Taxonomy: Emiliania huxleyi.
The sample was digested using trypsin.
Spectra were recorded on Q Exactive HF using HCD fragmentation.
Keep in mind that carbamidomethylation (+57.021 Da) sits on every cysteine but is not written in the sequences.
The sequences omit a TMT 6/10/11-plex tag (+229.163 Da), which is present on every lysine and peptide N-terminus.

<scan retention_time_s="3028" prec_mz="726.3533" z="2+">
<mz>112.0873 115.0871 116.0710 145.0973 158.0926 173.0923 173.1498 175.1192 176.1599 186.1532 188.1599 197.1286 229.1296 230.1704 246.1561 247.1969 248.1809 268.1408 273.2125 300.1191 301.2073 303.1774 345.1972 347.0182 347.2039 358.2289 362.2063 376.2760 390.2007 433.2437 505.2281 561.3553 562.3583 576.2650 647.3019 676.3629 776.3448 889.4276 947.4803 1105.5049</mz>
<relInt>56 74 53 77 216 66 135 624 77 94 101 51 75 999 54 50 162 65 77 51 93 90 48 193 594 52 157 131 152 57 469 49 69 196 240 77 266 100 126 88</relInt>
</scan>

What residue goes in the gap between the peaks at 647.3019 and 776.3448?
Subtraction gives 129.0429, which matches the residue mass of glutamate (E) (129.0426).

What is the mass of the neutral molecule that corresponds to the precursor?
In daltons, 1450.692, from (m/z − 1.00728) × 2.

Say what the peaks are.
175.1192: y_1
246.1561: y_2
347.2039: y_3
676.3629: y_6
947.4803: y_9
390.2007: b_1
505.2281: b_2
576.2650: b_3
647.3019: b_4
776.3448: b_5
889.4276: b_6
1105.5049: b_8
158.0926: y_1-NH3
229.1296: y_2-NH3
362.2063: a_1
145.0973: TA-CO internal
173.0923: TA internal
112.0873: imm R-NH3
230.1704: whole tag

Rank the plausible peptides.
* CDAAELTDTAR	high, 99%

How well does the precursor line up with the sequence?
The deviation from the calculated m/z of 726.3535 is -0.3 ppm.

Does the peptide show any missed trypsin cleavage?
No missed cleavages.